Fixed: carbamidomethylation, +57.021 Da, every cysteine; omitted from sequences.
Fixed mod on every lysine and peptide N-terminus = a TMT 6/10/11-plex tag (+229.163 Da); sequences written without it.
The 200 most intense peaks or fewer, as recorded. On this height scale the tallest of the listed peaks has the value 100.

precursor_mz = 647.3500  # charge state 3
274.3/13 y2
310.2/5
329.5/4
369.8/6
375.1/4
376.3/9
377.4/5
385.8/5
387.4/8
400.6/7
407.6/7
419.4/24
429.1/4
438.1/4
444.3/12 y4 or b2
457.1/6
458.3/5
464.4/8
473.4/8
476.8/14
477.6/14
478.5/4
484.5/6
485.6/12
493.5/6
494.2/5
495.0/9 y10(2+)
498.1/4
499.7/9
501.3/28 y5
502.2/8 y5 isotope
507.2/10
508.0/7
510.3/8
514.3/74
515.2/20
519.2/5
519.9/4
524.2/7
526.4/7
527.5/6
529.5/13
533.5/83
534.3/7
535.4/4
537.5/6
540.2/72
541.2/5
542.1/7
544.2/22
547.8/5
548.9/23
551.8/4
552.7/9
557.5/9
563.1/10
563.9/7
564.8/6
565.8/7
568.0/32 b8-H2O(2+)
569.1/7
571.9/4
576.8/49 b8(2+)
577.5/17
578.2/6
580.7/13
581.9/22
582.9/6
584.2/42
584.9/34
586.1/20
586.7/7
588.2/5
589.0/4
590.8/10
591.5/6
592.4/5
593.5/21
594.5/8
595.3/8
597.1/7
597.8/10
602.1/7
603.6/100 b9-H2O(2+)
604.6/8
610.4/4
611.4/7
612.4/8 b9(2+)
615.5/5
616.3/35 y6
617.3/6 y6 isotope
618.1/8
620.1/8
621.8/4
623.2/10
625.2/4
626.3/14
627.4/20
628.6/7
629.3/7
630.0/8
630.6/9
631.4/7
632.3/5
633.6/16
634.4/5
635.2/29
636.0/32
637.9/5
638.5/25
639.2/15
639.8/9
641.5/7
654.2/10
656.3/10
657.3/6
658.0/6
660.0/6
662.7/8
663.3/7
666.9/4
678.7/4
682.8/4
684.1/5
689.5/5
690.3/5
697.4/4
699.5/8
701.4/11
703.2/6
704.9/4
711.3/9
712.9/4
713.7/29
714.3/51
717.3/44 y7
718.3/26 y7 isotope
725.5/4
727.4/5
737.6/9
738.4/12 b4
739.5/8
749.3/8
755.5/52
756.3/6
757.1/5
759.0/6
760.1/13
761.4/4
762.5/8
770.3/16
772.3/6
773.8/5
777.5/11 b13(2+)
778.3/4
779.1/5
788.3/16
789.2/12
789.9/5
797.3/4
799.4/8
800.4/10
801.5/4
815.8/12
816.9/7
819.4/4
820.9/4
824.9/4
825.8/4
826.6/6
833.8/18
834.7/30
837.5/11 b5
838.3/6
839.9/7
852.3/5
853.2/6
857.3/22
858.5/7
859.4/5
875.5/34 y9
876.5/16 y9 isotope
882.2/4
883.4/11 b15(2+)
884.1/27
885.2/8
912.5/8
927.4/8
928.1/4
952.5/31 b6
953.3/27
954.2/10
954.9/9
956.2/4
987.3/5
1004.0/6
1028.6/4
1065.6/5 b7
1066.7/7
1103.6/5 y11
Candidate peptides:
1. DVFFVDISATDGGIVR, confident
Modifications: only the fixed ones; Calculated mass: 1939.0254 Da; Precursor error: +1.4 ppm; Share of listed intensity explained: 21%; Cleavages seen: 11 of 15; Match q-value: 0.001; Source protein: Transmembrane protein 16H (PAPYR_3240, A0ABQ8UP45); Protein positions: 82-97; Precursor neutral mass: 1939.028 Da

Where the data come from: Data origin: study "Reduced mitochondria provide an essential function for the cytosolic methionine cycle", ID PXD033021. Taxon: Paratrimastix pyriformis. Peptides were generated by digestion with trypsin. The instrument was Orbitrap Fusion, and the fragmentation method was CID. Fragment tolerance: 0.5 m/z.